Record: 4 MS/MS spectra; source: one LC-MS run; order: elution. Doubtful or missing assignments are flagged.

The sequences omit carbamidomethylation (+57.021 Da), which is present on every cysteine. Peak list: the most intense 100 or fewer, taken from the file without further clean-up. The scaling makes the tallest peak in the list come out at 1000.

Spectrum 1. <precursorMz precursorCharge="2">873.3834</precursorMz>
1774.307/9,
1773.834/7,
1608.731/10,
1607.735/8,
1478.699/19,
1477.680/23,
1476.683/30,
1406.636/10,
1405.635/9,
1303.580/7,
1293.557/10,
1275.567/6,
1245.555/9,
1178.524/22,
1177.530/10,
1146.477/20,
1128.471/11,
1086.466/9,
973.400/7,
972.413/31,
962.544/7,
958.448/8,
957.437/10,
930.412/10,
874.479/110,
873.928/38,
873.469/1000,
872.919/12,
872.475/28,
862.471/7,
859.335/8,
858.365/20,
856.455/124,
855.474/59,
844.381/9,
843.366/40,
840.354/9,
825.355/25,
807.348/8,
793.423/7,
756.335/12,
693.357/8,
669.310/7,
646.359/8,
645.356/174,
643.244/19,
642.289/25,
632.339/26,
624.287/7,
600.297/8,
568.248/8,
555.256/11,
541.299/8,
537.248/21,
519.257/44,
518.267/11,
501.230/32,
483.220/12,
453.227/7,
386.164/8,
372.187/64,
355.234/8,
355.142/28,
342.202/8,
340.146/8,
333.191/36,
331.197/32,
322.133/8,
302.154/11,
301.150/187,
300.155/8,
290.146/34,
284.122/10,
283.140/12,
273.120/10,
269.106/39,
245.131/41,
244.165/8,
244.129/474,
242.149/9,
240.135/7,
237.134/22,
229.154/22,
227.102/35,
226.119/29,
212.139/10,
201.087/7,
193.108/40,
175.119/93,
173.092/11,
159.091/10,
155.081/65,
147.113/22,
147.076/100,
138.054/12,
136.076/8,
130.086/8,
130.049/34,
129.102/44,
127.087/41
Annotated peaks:
ion	m/z
y1	175.119
b2	269.106
y2-17	273.120
y2	290.146
b3-18	322.133
b3	340.146
b4	453.227
y4	519.257
b5	568.248
b7	756.335
y10	1178.524
y11	1293.557
y12	1406.636
y14	1608.731
Proposed sequence: HMALDMGNEIDTQN(deam)R (70%)
Neutral mass: 1744.752 Da

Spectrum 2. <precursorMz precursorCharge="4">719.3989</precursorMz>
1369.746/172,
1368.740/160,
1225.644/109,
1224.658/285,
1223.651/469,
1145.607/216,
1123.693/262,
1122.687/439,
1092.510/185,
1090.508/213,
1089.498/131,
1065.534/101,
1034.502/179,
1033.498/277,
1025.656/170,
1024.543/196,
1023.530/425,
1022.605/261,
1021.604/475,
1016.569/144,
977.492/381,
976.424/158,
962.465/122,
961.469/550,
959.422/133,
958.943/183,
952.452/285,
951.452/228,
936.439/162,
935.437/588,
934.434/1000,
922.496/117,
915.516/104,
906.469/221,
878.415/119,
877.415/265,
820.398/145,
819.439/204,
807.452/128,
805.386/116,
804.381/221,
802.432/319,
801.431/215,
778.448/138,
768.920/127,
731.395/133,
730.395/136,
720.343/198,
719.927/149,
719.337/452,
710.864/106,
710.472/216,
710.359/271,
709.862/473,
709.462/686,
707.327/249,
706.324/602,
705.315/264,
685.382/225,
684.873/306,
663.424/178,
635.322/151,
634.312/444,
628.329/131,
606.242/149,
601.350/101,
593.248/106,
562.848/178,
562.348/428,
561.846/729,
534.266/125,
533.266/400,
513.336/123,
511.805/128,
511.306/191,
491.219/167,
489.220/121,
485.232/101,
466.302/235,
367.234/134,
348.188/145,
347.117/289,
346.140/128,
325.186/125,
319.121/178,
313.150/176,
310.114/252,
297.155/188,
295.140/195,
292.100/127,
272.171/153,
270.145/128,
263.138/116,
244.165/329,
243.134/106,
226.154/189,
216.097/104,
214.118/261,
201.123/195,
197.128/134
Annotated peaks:
ion	m/z
y2-18	226.154
y2	244.165
b3-18	292.100
b3	310.114
y10^2	511.306
y10^2 iso1	511.805
y5	513.336
b5	593.248
b11^2	628.329
b12^2	684.873
b6	706.324
b6 iso1	707.327
y7	709.462
b14^2	768.920
b15^2	819.439
y10	1021.604
y10 iso1	1022.605
b12	1368.740
b12 iso1	1369.746
Proposed sequence: GDHPWIPKPVQIPATSQPSQPVLGVPK isolated at M+1 (90%)
Modifications: none; Bonds covered: 11 of 26; Source protein: Microtubule-associated protein 6 (Map6, Q7TSJ2); Taxon: Mus musculus; Neutral mass: 2873.566 Da (M+1 peak); Order taken from the database: G1-H3, P4-W5, P7-Q11, P13-A14, S16-Q17, P18-Q20, P21-V22, L23-V25, P26-K27

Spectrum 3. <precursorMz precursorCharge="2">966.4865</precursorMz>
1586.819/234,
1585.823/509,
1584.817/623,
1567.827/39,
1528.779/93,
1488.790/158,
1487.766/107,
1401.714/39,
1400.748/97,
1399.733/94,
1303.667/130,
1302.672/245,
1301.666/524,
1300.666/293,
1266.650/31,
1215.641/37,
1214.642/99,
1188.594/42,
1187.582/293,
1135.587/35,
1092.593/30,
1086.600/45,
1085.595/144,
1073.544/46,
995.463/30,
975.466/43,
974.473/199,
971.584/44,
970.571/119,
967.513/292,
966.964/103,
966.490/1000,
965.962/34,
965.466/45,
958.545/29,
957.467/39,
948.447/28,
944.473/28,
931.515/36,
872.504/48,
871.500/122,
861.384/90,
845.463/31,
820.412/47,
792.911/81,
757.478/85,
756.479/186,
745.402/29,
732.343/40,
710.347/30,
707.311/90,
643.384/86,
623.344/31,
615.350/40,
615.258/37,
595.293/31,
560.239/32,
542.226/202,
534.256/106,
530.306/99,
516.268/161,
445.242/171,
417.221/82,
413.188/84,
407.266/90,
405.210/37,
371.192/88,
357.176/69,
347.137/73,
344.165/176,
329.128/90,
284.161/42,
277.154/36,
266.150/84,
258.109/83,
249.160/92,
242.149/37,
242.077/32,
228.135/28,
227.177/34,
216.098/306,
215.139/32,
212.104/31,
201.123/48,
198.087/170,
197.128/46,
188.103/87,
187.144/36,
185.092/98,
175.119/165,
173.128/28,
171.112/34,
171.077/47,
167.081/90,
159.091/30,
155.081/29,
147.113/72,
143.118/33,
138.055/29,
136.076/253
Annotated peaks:
ion	m/z
int. PS-18	167.081
y1	175.119
int. PS	185.092
a2	188.103
b2-18	198.087
b2	216.098
int. LL	227.177
int. LN	228.135
int. PSV-18	266.150
int. PSV	284.161
b3-18	329.128
b3	347.137
int. PSVS	371.192
y3	417.221
y4	530.306
int. PSVSED	615.258
y5	643.384
y6	756.479
y6 iso1	757.478
y14^2	792.911
y7	871.500
y7 iso1	872.504
precursor-17^2	957.467
y8	970.571
y9	1085.595
y9 iso1	1086.600
y10	1214.642
y10 iso1	1215.641
y11	1301.666
y11 iso1	1302.672
y11 iso2	1303.667
y12	1400.748
y13	1487.766
y14	1584.817
y14 iso1	1585.823
y14 iso2	1586.819
Proposed sequence: NTMPSVSEDVDLLLNQR isolated at M+1 (99%)
Modifications: none; Bonds covered: 14 of 16; Source protein: Myocyte-specific enhancer factor 2C (Mef2c, Q8CFN5); Taxon: Mus musculus; Neutral mass: 1930.958 Da (M+1 peak); Order taken from the database: N1-T2, N15-Q16

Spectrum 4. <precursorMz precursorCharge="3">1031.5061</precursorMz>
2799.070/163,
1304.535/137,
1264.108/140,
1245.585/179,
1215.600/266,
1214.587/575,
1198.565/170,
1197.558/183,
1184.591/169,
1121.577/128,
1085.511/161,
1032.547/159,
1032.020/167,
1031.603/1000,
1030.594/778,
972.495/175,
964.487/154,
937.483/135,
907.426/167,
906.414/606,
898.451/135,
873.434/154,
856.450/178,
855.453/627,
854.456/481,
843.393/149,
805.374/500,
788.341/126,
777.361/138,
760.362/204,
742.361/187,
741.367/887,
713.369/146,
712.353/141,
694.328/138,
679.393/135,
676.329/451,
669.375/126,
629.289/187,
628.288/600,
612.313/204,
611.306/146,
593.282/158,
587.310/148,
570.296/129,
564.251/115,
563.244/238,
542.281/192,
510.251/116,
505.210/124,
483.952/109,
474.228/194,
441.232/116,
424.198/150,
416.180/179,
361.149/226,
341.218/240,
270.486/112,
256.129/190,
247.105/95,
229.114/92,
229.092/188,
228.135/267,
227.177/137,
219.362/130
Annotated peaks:
ion	m/z
y2-18	229.092
y2	247.105
int. PAS	256.129
int. ILN	341.218
y3	361.149
b4	416.180
int. LETP	441.232
y4	474.228
b5	563.244
b5 iso1	564.251
y5-17	570.296
y5	587.310
int. PASWW	628.288
int. PASWW iso1	629.289
b6	676.329
int. PASWWI	741.367
b7-17	788.341
b7	805.374
b8	906.414
y10-17	1197.558
y10-17 iso1	1198.565
y10	1214.587
y10 iso1	1215.600
b11	1245.585
Proposed sequence: SNVDFLETPELTSTMLVPASWWILNNN isolated at M+1 (90%)
Modifications: none; Bonds covered: 11 of 26; Source protein: N-terminal EF-hand calcium-binding protein 1 (Necab1, Q8BG18); Taxon: Mus musculus; Neutral mass: 3091.496 Da (M+1 peak); Order taken from the database: S1-D4, P9-L11, T12-V17, P18-W22

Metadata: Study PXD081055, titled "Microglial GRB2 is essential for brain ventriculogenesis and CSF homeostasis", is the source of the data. Source organism: Mus musculus. The sample: material: whole brain; genotype: microglia-specific Grb2 knockout (Cx3cr1-Cre Grb2 fl/fl); health: hydrocephalus. Proteolysis: trypsin. Instrument = Q Exactive Plus; fragmentation = HCD.